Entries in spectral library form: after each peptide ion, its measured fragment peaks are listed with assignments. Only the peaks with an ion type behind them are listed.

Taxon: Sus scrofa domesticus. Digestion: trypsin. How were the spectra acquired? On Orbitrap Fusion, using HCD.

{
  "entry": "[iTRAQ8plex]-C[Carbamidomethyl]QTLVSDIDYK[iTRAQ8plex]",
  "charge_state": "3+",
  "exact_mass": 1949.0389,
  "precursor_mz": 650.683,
  "peaks": [[136.076, 18, "immonium Y"], [451.314, 100, "y1"], [465.238, 16, "b1"], [593.296, 14, "b2"], [614.378, 30, "y2"], [619.860, 28, "y8-H2O^2"], [676.334, 20, "b3-H2O"], [694.344, 29, "b3"], [729.407, 25, "y3"], [807.431, 32, "b4"], [906.502, 9, "b5"], [1108.557, 12, "b7"]]
}
Confidence: 99%

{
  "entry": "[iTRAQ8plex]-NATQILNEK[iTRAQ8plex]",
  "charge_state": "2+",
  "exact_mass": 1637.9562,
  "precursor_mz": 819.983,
  "peaks": [[391.255, 9, "a1"], [419.251, 92, "b1"], [451.314, 63, "y1"], [462.294, 21, "a2"], [490.288, 51, "b2"], [562.344, 6, "y2-H2O"], [563.344, 8, "a3"], [573.327, 19, "b3-H2O"], [580.357, 17, "y2"], [591.337, 30, "b3"], [691.402, 15, "a4"], [694.400, 31, "y3"], [701.385, 21, "b4-H2O"], [702.376, 13, "b4-NH3"], [719.395, 100, "b4"], [804.484, 13, "a5"], [807.482, 33, "y4"], [811.471, 13, "p-NH3^2"], [815.456, 8, "b5-NH3"], [832.480, 63, "b5"], [920.570, 12, "y5"], [945.562, 31, "b6"], [1031.600, 7, "y6-NH3"], [1059.607, 16, "b7"], [1149.686, 9, "y7"], [1188.647, 16, "b8"], [1220.712, 9, "y8"]]
}
Confidence: 99%